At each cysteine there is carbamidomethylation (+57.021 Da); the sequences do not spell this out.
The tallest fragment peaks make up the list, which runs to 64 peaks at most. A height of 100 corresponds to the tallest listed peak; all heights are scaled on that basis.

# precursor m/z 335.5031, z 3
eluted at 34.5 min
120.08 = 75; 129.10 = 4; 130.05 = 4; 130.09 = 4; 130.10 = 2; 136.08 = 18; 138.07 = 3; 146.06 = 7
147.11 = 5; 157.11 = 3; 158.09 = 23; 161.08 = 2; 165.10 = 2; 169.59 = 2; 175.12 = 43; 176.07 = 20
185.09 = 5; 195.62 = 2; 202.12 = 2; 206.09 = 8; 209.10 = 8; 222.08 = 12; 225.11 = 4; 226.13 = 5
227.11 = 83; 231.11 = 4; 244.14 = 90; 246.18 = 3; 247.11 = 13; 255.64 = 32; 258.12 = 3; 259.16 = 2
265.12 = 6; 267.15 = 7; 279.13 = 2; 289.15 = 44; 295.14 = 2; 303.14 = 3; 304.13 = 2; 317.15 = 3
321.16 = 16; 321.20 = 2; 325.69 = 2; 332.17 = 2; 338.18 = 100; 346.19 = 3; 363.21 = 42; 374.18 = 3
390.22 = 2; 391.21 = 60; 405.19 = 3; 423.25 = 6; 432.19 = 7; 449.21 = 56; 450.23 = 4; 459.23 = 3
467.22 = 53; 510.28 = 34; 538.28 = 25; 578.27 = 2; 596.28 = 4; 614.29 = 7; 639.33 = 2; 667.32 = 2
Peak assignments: y1 +R 175.12; y2 +Y 338.18; y2++ 169.59; y3 +E 467.22; y4 +F 614.29; y6++ +RF 459.23; b2 +SR 244.14; b3 +F 391.21; b4 +F 538.28; b5 +E 667.32; y1-H2O 157.11; y1-NH3 158.09; y2-NH3 321.16; y2-NH3++ 161.08; y3-H2O 449.21; y3-H2O++ 225.11; y4-H2O 596.28; y6-H2O++ 450.23; b2-H2O 226.13; b2-NH3 227.11; b3-NH3 374.18; a3 363.21; a4 510.28; a5 639.33; int FF-CO 267.15; int FF 295.14; Imm-F 120.08; Imm-Y 136.08
Suggested sequence: SRFFEYR - 0.99
Monoisotopic mass: 1003.4876 Da | Mass error: -0.1 ppm | Share of listed intensity explained: 77% | From protein: Glycine amidinotransferase, mitochondrial (GATM, P50440) | Position in protein: 188-194

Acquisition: Species of origin: Homo sapiens. The sample: clinical group: histologically normal; time: fetal; material: ovary; extract: basic reversed-phase peptide fractionation; method: basic reversed-phase fractionation, LTQ Orbitrap Elite; fraction: 12. enzyme=trypsin. MS/MS fragmentation: HCD.